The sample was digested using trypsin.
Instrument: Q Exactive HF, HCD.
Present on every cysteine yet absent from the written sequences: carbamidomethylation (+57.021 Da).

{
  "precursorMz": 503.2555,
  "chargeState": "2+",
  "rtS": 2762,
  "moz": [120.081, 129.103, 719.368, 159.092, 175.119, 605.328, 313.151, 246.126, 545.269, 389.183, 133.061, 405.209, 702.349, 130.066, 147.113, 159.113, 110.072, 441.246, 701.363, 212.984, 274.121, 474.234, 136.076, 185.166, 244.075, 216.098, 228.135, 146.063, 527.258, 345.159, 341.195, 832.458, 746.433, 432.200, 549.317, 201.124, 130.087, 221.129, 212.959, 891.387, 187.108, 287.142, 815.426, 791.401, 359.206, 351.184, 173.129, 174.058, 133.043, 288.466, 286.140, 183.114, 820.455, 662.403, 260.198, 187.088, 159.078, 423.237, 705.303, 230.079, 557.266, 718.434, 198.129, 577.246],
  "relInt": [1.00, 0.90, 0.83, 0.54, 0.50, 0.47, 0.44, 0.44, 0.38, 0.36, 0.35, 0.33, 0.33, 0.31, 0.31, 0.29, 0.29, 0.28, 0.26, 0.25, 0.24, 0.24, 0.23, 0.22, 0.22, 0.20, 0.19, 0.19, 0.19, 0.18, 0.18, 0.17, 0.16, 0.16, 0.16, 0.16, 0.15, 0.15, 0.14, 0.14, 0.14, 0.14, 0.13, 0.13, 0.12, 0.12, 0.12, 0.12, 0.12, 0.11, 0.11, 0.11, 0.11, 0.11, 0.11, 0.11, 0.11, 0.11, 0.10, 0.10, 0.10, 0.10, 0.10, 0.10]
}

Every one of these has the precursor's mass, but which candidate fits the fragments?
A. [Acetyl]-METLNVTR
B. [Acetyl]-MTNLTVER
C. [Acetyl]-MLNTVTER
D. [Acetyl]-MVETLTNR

C fits best. b and y ions that find a matching peak: 3 for A, 4 for B, 8 for C and 3 for D.

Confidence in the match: firm
Peak labels:
ion	m/z
y6	719.368
y1	175.119
y5	605.328
y3	405.209
b6	702.349
y6-H2O	701.363
a1	146.063
y7	832.458
b2	287.142
y7-NH3	815.426
y6-H2O++	351.184
b1	174.058